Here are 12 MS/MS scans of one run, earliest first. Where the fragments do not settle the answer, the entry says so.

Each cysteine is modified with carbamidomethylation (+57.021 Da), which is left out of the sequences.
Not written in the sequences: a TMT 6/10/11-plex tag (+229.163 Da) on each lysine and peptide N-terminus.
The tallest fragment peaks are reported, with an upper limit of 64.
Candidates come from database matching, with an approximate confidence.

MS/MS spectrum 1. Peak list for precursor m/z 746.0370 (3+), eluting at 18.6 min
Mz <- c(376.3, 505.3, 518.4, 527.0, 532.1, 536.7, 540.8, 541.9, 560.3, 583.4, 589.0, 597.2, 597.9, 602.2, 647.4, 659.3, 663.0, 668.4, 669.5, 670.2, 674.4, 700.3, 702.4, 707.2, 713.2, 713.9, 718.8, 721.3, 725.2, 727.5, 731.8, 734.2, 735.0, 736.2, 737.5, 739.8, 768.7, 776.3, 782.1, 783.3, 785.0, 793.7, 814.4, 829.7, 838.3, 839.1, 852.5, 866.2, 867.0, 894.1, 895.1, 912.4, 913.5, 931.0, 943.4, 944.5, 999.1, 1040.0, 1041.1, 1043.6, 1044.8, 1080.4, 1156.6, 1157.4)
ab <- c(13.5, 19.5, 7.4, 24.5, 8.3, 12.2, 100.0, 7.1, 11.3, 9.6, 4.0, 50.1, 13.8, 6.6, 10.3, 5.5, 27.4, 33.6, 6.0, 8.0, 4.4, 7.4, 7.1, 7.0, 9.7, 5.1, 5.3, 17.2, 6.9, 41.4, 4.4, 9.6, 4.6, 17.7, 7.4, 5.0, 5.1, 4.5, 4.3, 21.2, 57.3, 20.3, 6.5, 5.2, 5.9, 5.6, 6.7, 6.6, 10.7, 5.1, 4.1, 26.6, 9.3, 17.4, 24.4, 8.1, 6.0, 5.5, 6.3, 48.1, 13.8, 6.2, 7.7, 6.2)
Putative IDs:
1. VNQENEHLMEDYEK (confidence 99%)
Formula: C90[13C]8H152N22[15N]2O33S
Monoisotopic mass: 2235.0883 Da
Measured neutral mass: 2235.089 Da
Peak annotations:
376.3: y1
505.3: y2
540.8: b7++
597.2: b8++
647.4: y8++
663.0: b9++
668.4: y3
669.5: y3 isotope
700.3: b4
727.5: b10++
783.3: y4
785.0: b11++
814.4: b5
912.4: y5
913.5: y5 isotope
931.0: b13++
943.4: b6
944.5: b6 isotope
1043.6: y6
1156.6: y7
1157.4: y7 isotope

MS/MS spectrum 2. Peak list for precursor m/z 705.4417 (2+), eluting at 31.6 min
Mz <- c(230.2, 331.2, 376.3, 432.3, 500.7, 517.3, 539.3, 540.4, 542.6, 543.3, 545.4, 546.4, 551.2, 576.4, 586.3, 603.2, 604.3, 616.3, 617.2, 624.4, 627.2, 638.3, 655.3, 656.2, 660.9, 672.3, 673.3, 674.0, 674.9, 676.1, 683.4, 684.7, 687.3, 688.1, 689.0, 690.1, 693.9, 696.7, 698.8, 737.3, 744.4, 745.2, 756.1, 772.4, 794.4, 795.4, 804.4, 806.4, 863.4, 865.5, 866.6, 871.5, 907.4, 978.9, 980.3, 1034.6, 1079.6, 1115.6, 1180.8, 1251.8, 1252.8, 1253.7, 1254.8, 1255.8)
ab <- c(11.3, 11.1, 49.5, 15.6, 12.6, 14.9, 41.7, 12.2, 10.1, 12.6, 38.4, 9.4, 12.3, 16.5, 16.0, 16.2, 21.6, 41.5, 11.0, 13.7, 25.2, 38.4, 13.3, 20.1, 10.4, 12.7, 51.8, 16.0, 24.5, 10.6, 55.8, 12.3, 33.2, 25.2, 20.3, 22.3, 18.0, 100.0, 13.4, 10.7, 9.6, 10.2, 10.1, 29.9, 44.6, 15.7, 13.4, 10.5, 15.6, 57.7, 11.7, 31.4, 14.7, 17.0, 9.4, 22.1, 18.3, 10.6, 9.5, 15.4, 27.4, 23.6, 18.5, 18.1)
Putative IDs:
1. TTIAGVVYK (confidence 99%)
Formula: C60[13C]8H114N12[15N]2O17
Monoisotopic mass: 1408.8695 Da
Measured neutral mass: 1408.869 Da
Peak annotations:
331.2: b1
376.3: y1
432.3: b2
517.3: a3
539.3: y2
545.4: b3
546.4: b3 isotope
616.3: b4
617.2: b4 isotope
638.3: y3
655.3: b5-H2O
673.3: b5
696.7: precursor-H2O++
737.3: y4
744.4: a6
772.4: b6
794.4: y5
795.4: y5 isotope
865.5: y6
866.6: y6 isotope
871.5: b7
1034.6: b8
1079.6: y8

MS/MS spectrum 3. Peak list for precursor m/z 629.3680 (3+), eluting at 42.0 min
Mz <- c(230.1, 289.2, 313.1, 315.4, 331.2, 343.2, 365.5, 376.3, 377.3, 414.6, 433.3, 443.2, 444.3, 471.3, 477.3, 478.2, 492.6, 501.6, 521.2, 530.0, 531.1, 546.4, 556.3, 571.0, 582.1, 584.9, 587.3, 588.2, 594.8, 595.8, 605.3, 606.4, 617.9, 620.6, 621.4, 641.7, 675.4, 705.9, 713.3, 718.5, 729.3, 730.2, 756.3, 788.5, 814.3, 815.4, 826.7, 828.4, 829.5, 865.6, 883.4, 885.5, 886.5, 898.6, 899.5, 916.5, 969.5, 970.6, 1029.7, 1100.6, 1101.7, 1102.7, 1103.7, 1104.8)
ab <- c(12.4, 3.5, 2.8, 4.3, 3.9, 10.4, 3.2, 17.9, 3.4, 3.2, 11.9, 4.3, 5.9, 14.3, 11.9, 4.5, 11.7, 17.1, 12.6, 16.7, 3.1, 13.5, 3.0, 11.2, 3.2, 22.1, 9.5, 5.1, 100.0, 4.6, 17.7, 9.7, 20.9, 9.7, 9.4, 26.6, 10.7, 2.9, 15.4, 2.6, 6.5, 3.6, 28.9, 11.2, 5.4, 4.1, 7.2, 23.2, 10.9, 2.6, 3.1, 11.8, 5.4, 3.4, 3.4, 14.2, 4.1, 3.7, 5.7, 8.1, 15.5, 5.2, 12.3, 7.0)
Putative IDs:
1. SQANVVGPWIQTK (confidence 99%)
Formula: C80[13C]8H142N20[15N]2O23
Monoisotopic mass: 1885.0827 Da
Measured neutral mass: 1885.082 Da
Peak annotations:
289.2: a1
376.3: y1
377.3: y1 isotope
414.6: b6++
443.2: b7++
477.3: y2
478.2: y2 isotope
501.6: y6++
530.0: y7++
584.9: b9++
587.3: y3-H2O
605.3: y3
641.7: b10++
718.5: y4
729.3: b5
730.2: b5 isotope
756.3: b12++
828.4: b6
829.5: b6 isotope
885.5: b7

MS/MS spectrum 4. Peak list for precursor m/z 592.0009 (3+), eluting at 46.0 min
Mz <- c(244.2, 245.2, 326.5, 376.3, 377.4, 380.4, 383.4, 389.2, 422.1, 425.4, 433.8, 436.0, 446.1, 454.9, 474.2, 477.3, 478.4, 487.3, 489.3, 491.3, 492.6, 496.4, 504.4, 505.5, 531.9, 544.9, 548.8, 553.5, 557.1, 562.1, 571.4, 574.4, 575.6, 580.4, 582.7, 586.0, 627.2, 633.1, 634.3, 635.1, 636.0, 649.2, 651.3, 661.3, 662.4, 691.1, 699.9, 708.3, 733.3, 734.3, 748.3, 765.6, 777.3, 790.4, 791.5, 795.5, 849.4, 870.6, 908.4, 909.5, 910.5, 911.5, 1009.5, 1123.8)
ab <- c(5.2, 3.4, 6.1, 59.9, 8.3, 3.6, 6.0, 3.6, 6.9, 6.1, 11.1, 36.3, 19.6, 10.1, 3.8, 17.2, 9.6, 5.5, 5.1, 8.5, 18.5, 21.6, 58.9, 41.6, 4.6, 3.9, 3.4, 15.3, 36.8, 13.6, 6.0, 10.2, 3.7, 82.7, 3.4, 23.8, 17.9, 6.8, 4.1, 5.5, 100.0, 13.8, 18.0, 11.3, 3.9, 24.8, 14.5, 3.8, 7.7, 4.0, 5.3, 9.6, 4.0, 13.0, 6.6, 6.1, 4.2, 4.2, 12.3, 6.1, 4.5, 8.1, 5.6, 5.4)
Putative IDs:
1. EFTTSLTNFQK (confidence 90%)
Formula: C75[13C]8H130N16[15N]2O24
Monoisotopic mass: 1772.9714 Da
Measured neutral mass: 1772.981 Da
Peak annotations:
376.3: y1
377.4: y1 isotope
389.2: b5-H2O++
433.8: y5++
454.9: b6++
487.3: y2-NH3
496.4: b7-H2O++
504.4: y2
553.5: b8-H2O++
562.1: b8++
586.0: precursor-H2O+++
635.1: y9++
636.0: b9++
651.3: y3
691.1: b10-H2O++
765.6: y4
795.5: b5
908.4: b6
909.5: b6 isotope
1009.5: b7
1123.8: b8

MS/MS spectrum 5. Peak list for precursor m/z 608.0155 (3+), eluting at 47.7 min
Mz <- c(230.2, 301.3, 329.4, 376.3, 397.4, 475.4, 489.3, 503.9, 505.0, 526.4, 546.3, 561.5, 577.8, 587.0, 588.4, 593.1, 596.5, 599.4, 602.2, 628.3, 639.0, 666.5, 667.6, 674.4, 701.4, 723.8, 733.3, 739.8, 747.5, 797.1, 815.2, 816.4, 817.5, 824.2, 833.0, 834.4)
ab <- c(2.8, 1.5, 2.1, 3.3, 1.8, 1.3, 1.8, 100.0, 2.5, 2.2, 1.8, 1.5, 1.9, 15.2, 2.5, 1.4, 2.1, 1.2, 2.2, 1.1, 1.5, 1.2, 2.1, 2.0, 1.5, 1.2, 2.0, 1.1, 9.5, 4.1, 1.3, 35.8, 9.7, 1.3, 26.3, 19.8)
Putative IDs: unidentified
Measured neutral mass: 1821.025 Da

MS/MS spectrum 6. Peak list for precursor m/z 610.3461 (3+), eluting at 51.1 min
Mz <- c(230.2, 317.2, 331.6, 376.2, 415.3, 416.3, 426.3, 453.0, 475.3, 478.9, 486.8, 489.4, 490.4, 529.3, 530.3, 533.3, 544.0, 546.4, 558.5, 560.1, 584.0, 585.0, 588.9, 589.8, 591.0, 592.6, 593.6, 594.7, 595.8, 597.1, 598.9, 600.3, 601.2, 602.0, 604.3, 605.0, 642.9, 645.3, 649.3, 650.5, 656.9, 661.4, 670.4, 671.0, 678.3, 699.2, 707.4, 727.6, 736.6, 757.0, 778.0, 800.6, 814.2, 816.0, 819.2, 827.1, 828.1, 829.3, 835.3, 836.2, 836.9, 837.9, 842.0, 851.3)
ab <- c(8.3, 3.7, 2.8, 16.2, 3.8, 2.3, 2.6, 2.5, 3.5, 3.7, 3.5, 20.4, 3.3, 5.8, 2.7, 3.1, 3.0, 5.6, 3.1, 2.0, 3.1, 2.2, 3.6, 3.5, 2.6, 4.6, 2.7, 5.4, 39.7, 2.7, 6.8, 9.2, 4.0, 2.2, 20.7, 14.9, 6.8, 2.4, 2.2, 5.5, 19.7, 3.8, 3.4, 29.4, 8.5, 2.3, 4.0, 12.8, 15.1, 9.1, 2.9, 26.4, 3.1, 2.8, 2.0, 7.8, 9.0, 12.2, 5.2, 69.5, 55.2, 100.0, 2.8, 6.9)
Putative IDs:
1. SVNFSLTPNEIK + a sodium ion in place of a proton (+21.982 Da) (site open) (confidence 25%)
Measured neutral mass: 1828.016 Da
Peak annotations:
317.2: b1
376.2: y1
489.4: y2
490.4: y2 isotope
533.3: y7++
595.8: b9++
604.3: precursor-H2O+++
650.5: y9++
671.0: b10++
707.4: y10++
727.6: b11++
757.0: y11++
851.3: y5

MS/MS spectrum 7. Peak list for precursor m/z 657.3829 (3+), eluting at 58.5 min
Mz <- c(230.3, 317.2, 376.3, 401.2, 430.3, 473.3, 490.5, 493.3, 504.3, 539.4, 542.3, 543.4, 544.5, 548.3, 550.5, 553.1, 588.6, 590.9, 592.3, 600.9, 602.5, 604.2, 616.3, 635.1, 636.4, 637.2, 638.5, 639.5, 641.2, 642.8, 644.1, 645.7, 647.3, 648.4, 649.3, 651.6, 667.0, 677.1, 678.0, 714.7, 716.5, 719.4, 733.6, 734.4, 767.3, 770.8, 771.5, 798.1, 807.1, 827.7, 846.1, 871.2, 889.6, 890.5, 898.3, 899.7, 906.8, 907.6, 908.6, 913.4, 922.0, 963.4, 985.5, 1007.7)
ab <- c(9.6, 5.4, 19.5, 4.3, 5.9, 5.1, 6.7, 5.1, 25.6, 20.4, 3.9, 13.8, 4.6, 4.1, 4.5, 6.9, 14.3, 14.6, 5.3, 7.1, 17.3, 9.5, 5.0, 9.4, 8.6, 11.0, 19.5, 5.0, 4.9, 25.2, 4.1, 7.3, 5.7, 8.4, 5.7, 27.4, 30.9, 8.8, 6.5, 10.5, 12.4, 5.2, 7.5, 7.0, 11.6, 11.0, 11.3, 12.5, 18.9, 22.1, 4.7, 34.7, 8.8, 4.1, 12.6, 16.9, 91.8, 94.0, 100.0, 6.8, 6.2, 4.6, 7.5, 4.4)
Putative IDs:
1. SLIINTNPVEVYK and a sodium ion in place of a proton (+21.982 Da), position not fixed by the fragments (confidence 90%)
Measured neutral mass: 1969.127 Da
Peak annotations:
317.2: b1
376.3: y1
430.3: b2
539.4: y2
543.4: b3
544.5: b3 isotope
550.5: y7++
600.9: y8++
638.5: y3
639.5: y3 isotope
651.6: precursor-H2O+++
667.0: b10++
714.7: y10++
716.5: b11++
770.8: y11++ or b5
798.1: b12++
827.7: y12++

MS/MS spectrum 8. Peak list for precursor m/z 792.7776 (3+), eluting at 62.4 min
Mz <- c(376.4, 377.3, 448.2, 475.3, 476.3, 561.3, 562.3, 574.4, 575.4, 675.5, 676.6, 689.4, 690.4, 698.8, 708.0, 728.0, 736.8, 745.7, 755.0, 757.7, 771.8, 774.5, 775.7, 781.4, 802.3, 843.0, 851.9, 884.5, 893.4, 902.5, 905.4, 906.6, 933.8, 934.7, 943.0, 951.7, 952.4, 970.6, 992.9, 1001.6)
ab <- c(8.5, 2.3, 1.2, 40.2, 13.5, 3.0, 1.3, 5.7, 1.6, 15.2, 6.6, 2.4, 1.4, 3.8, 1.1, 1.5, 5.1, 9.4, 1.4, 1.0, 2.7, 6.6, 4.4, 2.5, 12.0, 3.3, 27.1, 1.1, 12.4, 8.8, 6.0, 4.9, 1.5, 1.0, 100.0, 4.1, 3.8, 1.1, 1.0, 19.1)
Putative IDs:
1. FAIQTDPNSNDGLVTVVK (confidence 99%)
Formula: C100[13C]8H176N24[15N]2O33
Monoisotopic mass: 2375.3102 Da
Measured neutral mass: 2375.311 Da
Peak annotations:
376.4: y1
475.3: y2
476.3: y2 isotope
561.3: b3
562.3: b3 isotope
574.4: y3
575.4: y3 isotope
675.5: y4
676.6: y4 isotope
689.4: b4
745.7: b12++
774.5: y5
802.3: b13++
851.9: b14++
893.4: b15-H2O++ or b15-NH3++
905.4: b6
951.7: b16++

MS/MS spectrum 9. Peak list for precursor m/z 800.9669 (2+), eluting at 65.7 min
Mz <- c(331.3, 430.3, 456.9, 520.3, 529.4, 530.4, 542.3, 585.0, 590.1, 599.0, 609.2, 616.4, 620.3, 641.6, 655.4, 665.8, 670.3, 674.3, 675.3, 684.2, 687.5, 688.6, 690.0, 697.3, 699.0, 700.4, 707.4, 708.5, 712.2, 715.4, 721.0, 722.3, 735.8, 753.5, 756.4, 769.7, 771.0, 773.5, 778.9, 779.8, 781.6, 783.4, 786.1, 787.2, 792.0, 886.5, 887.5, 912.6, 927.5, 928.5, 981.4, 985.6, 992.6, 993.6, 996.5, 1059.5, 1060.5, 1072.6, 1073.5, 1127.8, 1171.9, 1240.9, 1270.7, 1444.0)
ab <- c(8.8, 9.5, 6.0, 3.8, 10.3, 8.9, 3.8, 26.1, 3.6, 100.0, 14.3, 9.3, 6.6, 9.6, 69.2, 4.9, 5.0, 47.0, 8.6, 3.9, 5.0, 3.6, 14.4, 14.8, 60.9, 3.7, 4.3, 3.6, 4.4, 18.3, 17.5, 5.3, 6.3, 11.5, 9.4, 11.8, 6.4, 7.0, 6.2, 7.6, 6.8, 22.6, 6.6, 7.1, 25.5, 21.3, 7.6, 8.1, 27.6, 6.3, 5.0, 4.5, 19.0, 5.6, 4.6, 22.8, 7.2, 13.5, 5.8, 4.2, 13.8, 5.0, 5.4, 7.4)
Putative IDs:
1. TVVSVPDSLLWR (confidence 99%)
Formula: C71[13C]4H122N17[15N]O20
Monoisotopic mass: 1599.9187 Da
Measured neutral mass: 1599.919 Da
Peak annotations:
331.3: b1
430.3: b2
529.4: b3
616.4: b4
674.3: y5
675.3: y5 isotope
687.5: a5
715.4: b5
792.0: precursor-H2O++
886.5: y7
887.5: y7 isotope
927.5: b7
928.5: b7 isotope
985.6: y8
996.5: b8-H2O
1072.6: y9
1073.5: y9 isotope
1127.8: b9
1171.9: y10
1270.7: y11

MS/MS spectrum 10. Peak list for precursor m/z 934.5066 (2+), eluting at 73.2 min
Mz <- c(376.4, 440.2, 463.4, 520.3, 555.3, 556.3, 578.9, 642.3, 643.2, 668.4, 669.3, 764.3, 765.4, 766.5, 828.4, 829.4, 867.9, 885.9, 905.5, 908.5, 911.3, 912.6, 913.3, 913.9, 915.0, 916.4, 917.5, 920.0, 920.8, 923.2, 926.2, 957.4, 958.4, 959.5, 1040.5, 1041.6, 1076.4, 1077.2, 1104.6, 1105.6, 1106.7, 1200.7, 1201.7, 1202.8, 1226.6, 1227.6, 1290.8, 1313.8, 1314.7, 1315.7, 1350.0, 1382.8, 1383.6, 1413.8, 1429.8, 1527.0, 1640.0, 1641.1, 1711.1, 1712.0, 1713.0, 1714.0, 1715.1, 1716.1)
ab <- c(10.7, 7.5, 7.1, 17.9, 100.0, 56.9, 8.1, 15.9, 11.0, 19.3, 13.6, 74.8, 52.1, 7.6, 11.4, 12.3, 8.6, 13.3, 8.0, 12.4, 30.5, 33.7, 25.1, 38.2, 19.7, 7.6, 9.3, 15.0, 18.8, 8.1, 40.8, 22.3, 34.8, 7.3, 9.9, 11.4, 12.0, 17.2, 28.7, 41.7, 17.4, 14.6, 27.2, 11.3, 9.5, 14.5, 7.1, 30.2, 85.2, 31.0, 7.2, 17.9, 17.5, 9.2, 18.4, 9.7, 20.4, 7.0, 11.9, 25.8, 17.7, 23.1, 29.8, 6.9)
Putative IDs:
1. PLDICEFPFGSK (confidence 99%)
Formula: C81[13C]8H136N16[15N]2O23S
Monoisotopic mass: 1866.9956 Da
Measured neutral mass: 1866.999 Da
Peak annotations:
376.4: y1
440.2: b2
463.4: y2
520.3: y3
555.3: b3
668.4: b4
764.3: y5
828.4: b5
911.3: y6
957.4: b6
1040.5: y7
1104.6: b7
1200.7: y8
1201.7: b8
1202.8: b8 isotope
1313.8: y9

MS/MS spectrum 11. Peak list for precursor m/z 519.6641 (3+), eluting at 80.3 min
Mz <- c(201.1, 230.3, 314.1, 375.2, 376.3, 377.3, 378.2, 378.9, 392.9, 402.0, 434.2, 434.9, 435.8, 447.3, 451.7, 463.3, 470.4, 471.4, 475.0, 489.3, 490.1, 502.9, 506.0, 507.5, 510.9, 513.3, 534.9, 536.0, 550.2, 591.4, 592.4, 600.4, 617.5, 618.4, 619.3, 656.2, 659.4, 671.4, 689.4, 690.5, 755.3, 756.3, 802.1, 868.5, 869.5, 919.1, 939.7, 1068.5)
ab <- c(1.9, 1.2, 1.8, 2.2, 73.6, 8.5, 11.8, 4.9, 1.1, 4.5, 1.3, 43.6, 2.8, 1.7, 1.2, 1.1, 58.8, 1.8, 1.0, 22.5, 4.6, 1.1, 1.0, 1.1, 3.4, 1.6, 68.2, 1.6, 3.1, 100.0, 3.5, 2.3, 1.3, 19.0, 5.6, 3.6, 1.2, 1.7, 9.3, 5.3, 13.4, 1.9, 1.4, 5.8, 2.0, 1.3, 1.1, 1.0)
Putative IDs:
1. NIAQVLAELK (confidence 99%)
Formula: C65[13C]8H127N15[15N]2O19
Monoisotopic mass: 1555.9703 Da
Measured neutral mass: 1555.970 Da
Peak annotations:
376.3: y1
377.3: y1 isotope
378.2: b5++
402.0: y5++
434.9: b6++
470.4: b7++
489.3: y2
490.1: y2 isotope
534.9: b8++
591.4: b9++
600.4: y3-H2O
618.4: y3
619.3: y3 isotope
656.2: b4
689.4: y4
690.5: y4 isotope
755.3: b5
756.3: b5 isotope
868.5: b6
869.5: b6 isotope

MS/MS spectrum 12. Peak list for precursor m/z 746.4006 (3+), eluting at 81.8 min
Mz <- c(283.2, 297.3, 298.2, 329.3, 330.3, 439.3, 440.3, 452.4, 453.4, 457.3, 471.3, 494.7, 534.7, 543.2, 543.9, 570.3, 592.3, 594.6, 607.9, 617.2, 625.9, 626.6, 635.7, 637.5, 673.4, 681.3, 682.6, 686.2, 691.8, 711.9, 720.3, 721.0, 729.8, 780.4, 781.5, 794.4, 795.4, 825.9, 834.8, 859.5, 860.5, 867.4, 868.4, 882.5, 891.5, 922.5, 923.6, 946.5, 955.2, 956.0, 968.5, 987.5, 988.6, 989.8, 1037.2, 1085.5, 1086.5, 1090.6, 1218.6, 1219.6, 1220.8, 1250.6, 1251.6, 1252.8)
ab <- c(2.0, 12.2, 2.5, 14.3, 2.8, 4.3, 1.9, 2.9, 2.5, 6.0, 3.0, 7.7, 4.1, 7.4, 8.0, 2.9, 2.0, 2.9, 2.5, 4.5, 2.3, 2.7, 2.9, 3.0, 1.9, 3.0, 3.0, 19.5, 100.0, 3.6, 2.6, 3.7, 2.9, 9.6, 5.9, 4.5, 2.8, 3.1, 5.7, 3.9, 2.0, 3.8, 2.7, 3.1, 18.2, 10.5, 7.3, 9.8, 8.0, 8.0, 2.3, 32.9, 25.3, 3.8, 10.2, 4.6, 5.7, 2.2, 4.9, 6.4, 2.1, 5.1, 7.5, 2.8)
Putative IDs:
1. FQSVPAQPGQTSPLLQYF (confidence 99%)
Formula: C102[13C]4H158N23[15N]O29
Monoisotopic mass: 2236.1731 Da
Measured neutral mass: 2236.180 Da
Peak annotations:
329.3: y2
439.3: y3-H2O
457.3: y3
570.3: y4
592.3: b3
673.4: b4-H2O
686.2: b11++
780.4: y6
781.5: y6 isotope
859.5: b6
860.5: b6 isotope
867.4: y7
868.4: y7 isotope
955.2: b16++
968.5: y8
987.5: b7
988.6: b7 isotope
1250.6: y11

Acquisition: Sample species: Homo sapiens. The sample: material: cells (streptavidin-enriched proximity-labeled proteins); genotype: doxycycline-inducible AT1R-APEX overexpression; extract: biotin-streptavidin enrichment; method: TMT multiplexed labeling, Orbitrap. Peptides were produced with trypsin as the protease. Spectra were acquired by CID fragmentation. The fragment scans are low resolution (about ±0.5 m/z).